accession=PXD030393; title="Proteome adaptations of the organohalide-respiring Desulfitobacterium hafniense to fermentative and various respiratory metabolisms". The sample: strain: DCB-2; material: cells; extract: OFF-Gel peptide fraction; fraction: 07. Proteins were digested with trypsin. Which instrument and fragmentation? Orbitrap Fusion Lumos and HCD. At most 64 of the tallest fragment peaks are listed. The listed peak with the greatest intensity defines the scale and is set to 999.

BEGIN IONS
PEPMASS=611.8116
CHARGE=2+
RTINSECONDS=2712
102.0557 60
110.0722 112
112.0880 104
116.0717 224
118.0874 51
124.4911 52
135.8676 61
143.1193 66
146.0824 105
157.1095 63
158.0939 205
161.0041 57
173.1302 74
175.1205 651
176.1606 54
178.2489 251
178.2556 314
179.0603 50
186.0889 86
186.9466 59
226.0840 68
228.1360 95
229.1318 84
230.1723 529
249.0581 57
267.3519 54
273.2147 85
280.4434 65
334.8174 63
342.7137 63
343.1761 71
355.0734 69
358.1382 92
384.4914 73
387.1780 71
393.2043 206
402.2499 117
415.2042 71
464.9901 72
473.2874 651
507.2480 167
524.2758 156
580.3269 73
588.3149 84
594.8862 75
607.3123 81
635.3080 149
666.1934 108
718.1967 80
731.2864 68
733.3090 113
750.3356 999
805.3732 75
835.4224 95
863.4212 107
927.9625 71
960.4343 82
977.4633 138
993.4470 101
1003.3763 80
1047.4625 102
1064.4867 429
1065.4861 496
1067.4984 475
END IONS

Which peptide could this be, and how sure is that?
[+229.1629]-M[+31.9898]NQDLNAR (90%)

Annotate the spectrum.
* 112.0880 = R-NH3 immonium
* 157.1095 = y1-H2O
* 158.0939 = y1-NH3
* 175.1205 = y1
* 229.1318 = y2-NH3
* 230.1723 = tag ion
* 343.1761 = y3-NH3
* 358.1382 = internal-NQD
* 393.2043 = b1
* 473.2874 = y4
* 507.2480 = b2
* 588.3149 = y5
* 607.3123 = a3
* 635.3080 = b3
* 733.3090 = b4-NH3
* 750.3356 = b4
* 835.4224 = a5
* 863.4212 = b5
* 960.4343 = b6-NH3
* 977.4633 = b6

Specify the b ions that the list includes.
b1, b2, b3, b4, b5 and b6.

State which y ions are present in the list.
y1, y4 and y5.

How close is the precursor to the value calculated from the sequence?
From the calculated m/z, 611.8060, an error of +9.1 ppm follows.

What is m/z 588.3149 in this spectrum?
Peak m/z 588.3149 -> y5: the last 5 residues (DLNAR), charge 1+.